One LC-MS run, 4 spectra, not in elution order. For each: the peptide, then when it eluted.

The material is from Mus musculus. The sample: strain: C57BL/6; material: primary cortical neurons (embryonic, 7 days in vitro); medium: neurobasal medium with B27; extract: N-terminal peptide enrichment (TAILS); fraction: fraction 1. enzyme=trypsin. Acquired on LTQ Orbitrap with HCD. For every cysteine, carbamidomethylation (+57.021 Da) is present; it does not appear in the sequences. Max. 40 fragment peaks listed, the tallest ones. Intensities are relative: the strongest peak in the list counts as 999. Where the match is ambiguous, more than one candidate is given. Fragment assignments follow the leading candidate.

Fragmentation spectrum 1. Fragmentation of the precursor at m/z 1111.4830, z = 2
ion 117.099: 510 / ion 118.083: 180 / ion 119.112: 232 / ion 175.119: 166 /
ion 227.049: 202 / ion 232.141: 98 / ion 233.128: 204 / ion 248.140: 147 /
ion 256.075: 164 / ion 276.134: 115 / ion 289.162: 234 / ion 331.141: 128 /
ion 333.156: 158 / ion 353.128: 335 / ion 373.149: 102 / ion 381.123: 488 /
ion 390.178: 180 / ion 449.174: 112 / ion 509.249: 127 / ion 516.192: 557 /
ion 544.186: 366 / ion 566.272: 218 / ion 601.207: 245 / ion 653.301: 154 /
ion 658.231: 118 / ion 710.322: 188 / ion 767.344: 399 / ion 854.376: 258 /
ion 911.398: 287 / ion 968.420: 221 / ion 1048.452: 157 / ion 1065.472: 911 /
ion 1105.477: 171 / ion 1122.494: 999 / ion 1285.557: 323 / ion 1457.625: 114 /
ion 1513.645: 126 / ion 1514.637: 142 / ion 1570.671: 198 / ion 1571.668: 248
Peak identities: y1 at 175.119; y2 at 232.141; y3 at 289.162; y5 at 509.249; y6 at 566.272; y7 at 653.301; y8 at 710.322; y9 at 767.344; y10 at 854.376; y11 at 911.398; y12 at 968.420; y13 at 1065.472; y14 at 1122.494; y15 at 1285.557; y18 at 1513.645; y19 at 1570.671; y13-17 at 1048.452; y14-17 at 1105.477; a1 at 119.112; y18 iso1 at 1514.637; y19 iso1 at 1571.668
First choice: [+32.0564]-NMGGPYGGGNYGPGGSGGSGGYGGR [fairly high, 90%]
Elution time: 55.8 minutes

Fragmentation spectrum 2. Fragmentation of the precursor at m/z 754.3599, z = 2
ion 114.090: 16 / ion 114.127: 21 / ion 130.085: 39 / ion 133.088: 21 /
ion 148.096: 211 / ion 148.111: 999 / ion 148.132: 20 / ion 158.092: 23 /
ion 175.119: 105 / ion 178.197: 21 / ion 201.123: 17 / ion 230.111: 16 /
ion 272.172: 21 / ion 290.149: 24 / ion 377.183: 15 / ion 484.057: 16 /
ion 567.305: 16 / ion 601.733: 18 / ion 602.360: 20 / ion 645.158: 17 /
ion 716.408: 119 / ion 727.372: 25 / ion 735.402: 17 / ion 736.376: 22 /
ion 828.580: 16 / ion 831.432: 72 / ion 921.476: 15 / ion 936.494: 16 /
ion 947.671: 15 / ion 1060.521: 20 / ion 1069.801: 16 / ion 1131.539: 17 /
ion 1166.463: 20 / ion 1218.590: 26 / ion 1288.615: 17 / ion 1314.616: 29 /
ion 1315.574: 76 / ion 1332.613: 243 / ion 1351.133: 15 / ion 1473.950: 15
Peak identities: y1 at 175.119; y5 at 602.360; y6 at 716.408; y7 at 831.432; y9 at 1060.521; y10 at 1131.539; y11 at 1218.590; y12 at 1332.613; b2 at 290.149; b3 at 377.183; y1-17 at 158.092; y12-18 at 1314.616; b12-18 at 1315.574; a1 at 148.111; int VT at 201.123
First choice: [+28.0313]-FNSANDDNVTQVR [fairly high, 90%]
Elution time: 42.2 minutes

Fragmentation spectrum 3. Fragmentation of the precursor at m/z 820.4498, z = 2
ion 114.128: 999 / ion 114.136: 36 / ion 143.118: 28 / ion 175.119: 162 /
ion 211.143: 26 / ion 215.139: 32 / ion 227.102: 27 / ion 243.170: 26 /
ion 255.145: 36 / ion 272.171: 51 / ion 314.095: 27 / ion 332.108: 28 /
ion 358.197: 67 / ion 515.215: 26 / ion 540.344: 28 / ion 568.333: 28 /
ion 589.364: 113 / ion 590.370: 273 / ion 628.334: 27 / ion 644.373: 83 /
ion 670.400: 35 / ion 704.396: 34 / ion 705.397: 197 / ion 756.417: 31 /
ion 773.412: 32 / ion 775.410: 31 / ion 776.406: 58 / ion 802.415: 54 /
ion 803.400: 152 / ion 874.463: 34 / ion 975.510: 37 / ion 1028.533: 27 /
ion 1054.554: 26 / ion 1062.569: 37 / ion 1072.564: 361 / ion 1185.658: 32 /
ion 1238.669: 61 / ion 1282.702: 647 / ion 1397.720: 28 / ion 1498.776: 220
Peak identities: y1 at 175.119; y2 at 272.171; y6 at 644.373; y7 at 773.412; y8 at 874.463; y9 at 975.510; y10 at 1072.564; y11 at 1185.658; y12 at 1282.702; y13 at 1397.720; y14 at 1498.776; b2 at 243.170; b3 at 358.197; b5 at 568.333; y2-17 at 255.145; y10-18 at 1054.554; a1 at 114.128; int PI at 211.143
First choice: [+28.0313]-LTDPIPTTETSIAPR [fairly high, 90%]
Elution time: 79.5 minutes

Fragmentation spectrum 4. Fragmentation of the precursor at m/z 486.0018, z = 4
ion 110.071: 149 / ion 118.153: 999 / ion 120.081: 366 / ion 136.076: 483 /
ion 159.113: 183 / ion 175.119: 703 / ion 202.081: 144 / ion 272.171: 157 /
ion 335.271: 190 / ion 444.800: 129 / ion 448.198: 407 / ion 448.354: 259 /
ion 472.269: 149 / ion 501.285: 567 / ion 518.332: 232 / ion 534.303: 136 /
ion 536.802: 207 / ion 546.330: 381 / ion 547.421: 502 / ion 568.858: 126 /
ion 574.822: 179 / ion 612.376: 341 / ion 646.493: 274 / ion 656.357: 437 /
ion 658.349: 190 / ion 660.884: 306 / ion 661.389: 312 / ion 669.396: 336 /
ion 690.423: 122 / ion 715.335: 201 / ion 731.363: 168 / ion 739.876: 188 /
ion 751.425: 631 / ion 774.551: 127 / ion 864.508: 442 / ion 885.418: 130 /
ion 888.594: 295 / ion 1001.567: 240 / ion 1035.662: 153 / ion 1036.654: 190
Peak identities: y1 at 175.119; y2 at 272.171; y4 at 534.303; y5 at 690.423; y8 at 1001.567; y8^2 at 501.285; y9^2 at 536.802; y11^2 at 658.349; y12^2 at 739.876; y12-17^2 at 731.363; Imm-H at 110.071; Imm-Y at 136.076
First choice: ISVYYNEASSHK[+28.0313]YVPR [fairly high, 90%]
Elution time: 46.3 minutes